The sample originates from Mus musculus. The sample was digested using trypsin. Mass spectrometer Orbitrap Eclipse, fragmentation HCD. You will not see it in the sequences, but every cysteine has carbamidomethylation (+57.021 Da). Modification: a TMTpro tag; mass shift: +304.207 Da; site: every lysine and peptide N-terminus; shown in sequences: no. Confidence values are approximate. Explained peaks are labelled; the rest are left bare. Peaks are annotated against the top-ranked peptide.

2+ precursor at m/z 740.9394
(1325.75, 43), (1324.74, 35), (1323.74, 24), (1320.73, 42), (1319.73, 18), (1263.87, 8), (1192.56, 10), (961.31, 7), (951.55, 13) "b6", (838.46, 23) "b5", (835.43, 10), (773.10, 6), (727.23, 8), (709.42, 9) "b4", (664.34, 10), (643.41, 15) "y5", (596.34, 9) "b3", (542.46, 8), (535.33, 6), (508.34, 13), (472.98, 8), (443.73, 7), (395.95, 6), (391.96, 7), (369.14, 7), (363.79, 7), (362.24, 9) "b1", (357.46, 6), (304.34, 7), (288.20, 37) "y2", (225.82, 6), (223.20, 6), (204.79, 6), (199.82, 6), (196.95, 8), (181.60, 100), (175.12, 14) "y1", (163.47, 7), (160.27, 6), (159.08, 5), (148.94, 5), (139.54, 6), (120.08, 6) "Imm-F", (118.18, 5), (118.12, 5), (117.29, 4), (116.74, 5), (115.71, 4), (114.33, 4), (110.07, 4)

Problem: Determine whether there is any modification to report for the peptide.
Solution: The answer is no.

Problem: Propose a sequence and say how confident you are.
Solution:
  GSFLELLELR (confidence 99%)

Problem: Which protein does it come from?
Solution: Zinc finger, MYM domain containing 1 (Zmym1, Q3TJB1), residues 426 to 435.

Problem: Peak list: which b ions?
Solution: b1, b3, b4, b5 and b6.

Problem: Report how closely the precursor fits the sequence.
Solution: Since the calculated m/z is 740.9384, the error works out to +1.4 ppm.

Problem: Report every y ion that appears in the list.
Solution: y1, y2 and y5.